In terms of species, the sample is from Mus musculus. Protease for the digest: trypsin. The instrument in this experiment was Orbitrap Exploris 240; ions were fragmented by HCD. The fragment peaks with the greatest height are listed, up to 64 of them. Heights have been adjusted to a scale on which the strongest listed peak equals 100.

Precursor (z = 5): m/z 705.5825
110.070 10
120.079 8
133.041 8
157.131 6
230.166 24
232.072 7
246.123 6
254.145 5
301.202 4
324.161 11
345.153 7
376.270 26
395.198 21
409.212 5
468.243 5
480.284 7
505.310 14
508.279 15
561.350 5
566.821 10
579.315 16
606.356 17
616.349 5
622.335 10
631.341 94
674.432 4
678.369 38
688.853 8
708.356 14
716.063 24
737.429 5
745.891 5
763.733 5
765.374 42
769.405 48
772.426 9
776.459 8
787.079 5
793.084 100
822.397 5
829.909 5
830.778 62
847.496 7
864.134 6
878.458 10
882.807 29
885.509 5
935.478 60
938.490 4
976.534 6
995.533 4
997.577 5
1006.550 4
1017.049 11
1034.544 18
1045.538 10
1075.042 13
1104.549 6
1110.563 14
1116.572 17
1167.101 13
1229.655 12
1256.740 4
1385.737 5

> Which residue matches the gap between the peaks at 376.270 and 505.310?
A difference of 129.040 is observed; it matches glutamate (E), residue mass 129.043.

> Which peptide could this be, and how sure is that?
VSHALAEGLGVIAC[Carbamidomethyl]IGEK[TMT6plex]LDEREAGITEK[TMT6plex]
Assignment confidence: 0.99
Competing matches: none in contention

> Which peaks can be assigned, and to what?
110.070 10 Imm-H
120.079 8 ?
133.041 8 Imm-C(cam)
157.131 6 ?
230.166 24 cleaved tag
232.072 7 internal AC[Carbamidomethyl]
246.123 6 ?
254.145 5 ?
301.202 4 ?
324.161 11 b3
345.153 7 internal IAC[Carbamidomethyl]
376.270 26 y1
395.198 21 b4
409.212 5 internal SHAL
468.243 5 b10++
480.284 7 a5
505.310 14 y2
508.279 15 b5
561.350 5 ?
566.821 10 y8++
579.315 16 b6
606.356 17 y3
616.349 5 y12+++
622.335 10 y9-H2O++
631.341 94 y9++
674.432 4 ?
678.369 38 y14+++
688.853 8 y10++
708.356 14 b7
716.063 24 y15+++
737.429 5 ?
745.891 5 ?
763.733 5 ?
765.374 42 b8
769.405 48 y16+++
772.426 9 ?
776.459 8 y5
787.079 5 ?
793.084 100 y17+++
822.397 5 ?
829.909 5 ?
830.778 62 y18+++
847.496 7 y6
864.134 6 ?
878.458 10 b9
882.807 29 y20+++
885.509 5 ?
935.478 60 b10
938.490 4 ?
976.534 6 y7
995.533 4 ?
997.577 5 ?
1006.550 4 a11
1017.049 11 y14++
1034.544 18 b11
1045.538 10 ?
1075.042 13 ?
1104.549 6 ?
1110.563 14 ?
1116.572 17 ?
1167.101 13 ?
1229.655 12 ?
1256.740 4 ?
1385.737 5 ?

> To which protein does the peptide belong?
Triosephosphate isomerase (Tpi1, P17751), residues 114 to 142.